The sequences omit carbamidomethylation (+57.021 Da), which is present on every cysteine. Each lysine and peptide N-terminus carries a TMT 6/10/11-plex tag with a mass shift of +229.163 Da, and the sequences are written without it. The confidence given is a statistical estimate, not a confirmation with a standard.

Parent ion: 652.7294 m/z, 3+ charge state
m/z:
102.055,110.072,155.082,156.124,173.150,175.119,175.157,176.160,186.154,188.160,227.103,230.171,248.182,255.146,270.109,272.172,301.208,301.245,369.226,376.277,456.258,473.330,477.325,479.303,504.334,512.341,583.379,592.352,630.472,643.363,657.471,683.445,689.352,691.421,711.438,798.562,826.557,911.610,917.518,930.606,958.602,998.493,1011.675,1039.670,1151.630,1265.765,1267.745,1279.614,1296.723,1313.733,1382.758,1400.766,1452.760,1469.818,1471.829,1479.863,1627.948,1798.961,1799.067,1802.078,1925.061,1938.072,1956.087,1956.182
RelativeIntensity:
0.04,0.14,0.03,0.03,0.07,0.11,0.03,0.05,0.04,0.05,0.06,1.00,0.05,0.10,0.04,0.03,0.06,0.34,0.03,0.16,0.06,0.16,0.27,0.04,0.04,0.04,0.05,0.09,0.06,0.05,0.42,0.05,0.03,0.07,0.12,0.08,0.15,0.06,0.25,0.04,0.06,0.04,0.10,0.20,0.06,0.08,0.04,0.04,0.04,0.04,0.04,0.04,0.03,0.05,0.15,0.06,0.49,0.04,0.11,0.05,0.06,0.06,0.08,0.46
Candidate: VPGKAQPEVDTK, confident, 99%
Calculated mass: 1955.1660 Da | Error: +0.2 ppm | Share of listed intensity explained: 55% | Bond coverage: 7 of 11 | Taxon: Homo sapiens
Assignments:
mz,ion
102.055,imm. E
230.171,tag ion
301.245,a1
376.277,y1
477.325,y2
512.341,PGK internal
583.379,PGKA internal
592.352,y3
691.421,y4
711.438,PGKAQ internal
911.610,b5
917.518,y6
1011.675,a6
1039.670,b6
1265.765,b8
1479.863,b10
1627.948,y11
1956.182,p

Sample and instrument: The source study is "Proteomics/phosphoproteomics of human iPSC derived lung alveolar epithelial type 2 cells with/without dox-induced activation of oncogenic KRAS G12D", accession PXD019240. Sample species: Homo sapiens. Cleaved with trypsin. Spectrometer: Q Exactive HF-X. Fragment m/z values are singly charged equivalents where a charge could be assigned, and as recorded otherwise.